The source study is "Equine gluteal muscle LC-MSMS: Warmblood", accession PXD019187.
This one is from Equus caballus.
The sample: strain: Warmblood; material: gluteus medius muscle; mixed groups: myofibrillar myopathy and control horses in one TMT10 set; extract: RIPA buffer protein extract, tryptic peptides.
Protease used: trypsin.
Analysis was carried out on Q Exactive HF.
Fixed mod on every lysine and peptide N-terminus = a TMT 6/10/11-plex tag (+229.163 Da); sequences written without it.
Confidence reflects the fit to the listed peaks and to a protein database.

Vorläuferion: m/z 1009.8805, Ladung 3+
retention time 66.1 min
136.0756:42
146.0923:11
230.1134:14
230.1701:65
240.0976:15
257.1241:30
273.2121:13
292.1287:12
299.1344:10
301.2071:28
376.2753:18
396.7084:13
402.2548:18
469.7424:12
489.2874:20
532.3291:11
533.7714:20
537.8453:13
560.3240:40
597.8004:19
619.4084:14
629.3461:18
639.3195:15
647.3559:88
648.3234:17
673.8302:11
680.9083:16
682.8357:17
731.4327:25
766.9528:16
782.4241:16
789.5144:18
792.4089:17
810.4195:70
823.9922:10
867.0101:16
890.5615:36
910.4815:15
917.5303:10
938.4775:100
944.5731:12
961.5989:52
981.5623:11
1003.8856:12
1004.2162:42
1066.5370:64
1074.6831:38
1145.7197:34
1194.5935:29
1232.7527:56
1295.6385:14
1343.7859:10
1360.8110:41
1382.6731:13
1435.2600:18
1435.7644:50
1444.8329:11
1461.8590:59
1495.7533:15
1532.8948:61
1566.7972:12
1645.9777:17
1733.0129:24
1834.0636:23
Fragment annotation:
mz,ion
376.28,y1
619.41,y3
789.51,y5
890.56,y6
961.60,y7
1074.68,y8
537.85,y8²⁺
1145.72,y9
1232.75,y10
1360.81,y11
680.91,y11²⁺
1461.86,y12
731.43,y12²⁺
1532.89,y13
766.95,y13²⁺
1645.98,y14
1733.01,y15
867.01,y15²⁺
1834.06,y16
917.53,y16²⁺
981.56,y17²⁺
301.21,b1
402.25,b2
489.29,b3
560.32,b4
647.36,b5
810.42,b6
938.48,b7
1066.54,b8
1194.59,b9
1295.64,b10
1382.67,b11
1495.75,b12
1566.80,b13
944.57,y7-NH3
1343.79,y11-NH3
1444.83,y12-NH3
629.35,b5-H2O
792.41,b6-H2O
273.21,a1
532.33,a4
782.42,a6
910.48,a7
1003.89,precursor-H2O³⁺
1004.22,precursor-NH3³⁺
230.11,internal QT
257.12,internal QQ
292.13,internal YQ
136.08,imm(Y)
230.17,tag ion
Assignment: ATSASYQQQTSLATQSALATAVSRK 99%
Modifications: only the fixed ones
Formula: C123[13C]8H221N35[15N]2O44
Monoisotopic mass: 3026.6402 Da
Precursor error: -6.8 ppm
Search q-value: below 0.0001
Protein: Myomesin-1 (MYOM1, A0A9L0SLX0)
Residues: 64-88
Measured neutral mass: 3026.620 Da
Order taken from the database: A21-V22, S23-R24